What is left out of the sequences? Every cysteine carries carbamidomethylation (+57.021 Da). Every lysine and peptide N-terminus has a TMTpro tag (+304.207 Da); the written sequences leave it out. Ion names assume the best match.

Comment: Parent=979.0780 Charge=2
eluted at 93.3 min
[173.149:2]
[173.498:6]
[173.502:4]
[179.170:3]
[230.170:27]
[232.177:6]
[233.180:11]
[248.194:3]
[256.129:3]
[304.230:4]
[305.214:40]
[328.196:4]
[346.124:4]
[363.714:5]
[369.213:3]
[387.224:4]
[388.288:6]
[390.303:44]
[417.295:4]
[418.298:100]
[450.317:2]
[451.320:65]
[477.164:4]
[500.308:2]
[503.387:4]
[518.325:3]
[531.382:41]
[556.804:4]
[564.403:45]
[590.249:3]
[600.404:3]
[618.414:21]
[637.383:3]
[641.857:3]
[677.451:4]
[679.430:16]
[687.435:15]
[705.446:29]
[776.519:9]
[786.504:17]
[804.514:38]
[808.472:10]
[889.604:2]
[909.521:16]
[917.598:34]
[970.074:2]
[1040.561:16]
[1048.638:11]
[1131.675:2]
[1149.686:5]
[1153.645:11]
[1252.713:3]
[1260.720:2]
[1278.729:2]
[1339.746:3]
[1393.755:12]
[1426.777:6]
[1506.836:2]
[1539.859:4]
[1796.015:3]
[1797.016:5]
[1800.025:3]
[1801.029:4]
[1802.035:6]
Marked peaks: y1 +K = 451.320 | y2 +I = 564.403 | y3 +D = 679.430 | y4 +E = 808.472 | y5 +T = 909.521 | y6 +M = 1040.561 | y7 +I = 1153.645 | y8 +V = 1252.713 | y9 +S = 1339.746 | y10 +S = 1426.777 | y11 +I = 1539.859 | b1 +I = 418.298 | b2 +I = 531.382 | b3 +S = 618.414 | b4 +S = 705.446 | b5 +V = 804.514 | b6 +I = 917.598 | b7 +M = 1048.638 | b8 +T = 1149.686 | b9 +E = 1278.729 | b10 +D = 1393.755 | b11 +I = 1506.836 | b3-H2O = 600.404 | b4-H2O = 687.435 | b5-H2O = 786.504 | b8-H2O = 1131.675 | b9-H2O = 1260.720 | a1 = 390.303 | a2 = 503.387 | a4 = 677.451 | a5 = 776.519 | a6 = 889.604 | parent-H2O++ = 970.074 | internal TED = 346.124 | internal ISSV = 387.224 | internal MTED = 477.164 | cleaved tag = 305.214
Best hit: IISSVIMTEDIK
Reliability: 0.99
Runners-up: none close
Modified residues: only the fixed ones | Chemical formula: C75[13C]14H155N15[15N]4O26S | Calculated monoisotopic mass: 1956.1462 Da | Error: -2.5 ppm | Share of listed intensity explained: 83% | Cleavages seen: 11 of 11 | Measured neutral mass: 1956.141 Da

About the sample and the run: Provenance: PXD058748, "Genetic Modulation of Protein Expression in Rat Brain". The sample derives from Rattus norvegicus. Sample details: material: whole brain. Proteins were digested with trypsin. Acquired on Orbitrap Fusion with HCD.